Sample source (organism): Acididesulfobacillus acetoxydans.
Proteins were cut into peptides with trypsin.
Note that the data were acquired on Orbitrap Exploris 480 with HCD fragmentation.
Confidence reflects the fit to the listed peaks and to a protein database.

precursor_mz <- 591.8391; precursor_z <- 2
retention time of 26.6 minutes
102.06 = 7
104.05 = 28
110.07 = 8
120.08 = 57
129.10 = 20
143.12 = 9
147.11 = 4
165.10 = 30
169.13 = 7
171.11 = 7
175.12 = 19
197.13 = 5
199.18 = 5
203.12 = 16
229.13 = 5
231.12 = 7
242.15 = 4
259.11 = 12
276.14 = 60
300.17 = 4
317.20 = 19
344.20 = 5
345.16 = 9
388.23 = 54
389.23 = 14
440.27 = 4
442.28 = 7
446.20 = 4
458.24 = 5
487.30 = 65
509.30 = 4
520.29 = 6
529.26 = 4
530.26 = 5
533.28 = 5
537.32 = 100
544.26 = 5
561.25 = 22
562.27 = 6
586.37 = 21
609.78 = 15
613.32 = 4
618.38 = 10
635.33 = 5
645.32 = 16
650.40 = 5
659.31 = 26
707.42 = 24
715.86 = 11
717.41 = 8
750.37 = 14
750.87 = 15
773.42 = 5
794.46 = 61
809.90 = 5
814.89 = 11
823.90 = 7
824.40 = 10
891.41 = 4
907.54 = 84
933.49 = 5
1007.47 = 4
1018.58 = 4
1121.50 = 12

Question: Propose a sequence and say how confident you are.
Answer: FQLSGIPPAPR
Probability: 99%

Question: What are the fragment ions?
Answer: y(5) = 537.32, y(9) = 907.54, y(8) = 794.46, b(2) = 276.14, F immonium = 120.08, y(7) = 707.42, y(1) = 175.12, b(2)-NH3 = 259.11, internal GI-CO = 143.12, internal GI = 171.11, y(5)-NH3 = 520.29, y(6) = 650.40, b(5) = 533.28, b(4)-H2O = 458.24, y(10)-NH3 = 1018.58, y(4) = 440.27, internal QL = 242.15, y(10)-H2O(2+) = 509.30
Probably mixed in: MVNIAM[Oxidation]HGHNPVLSEMVVAAAR/4 at m/z 591.55, with b(2) = 231.12, y(3) = 317.20, b(3) = 345.16, y(4) = 388.23, y(5) = 487.30, y(6) = 586.37, y(7) = 717.41, y(9) = 933.49, b(9) = 1007.47, b(10) = 1121.50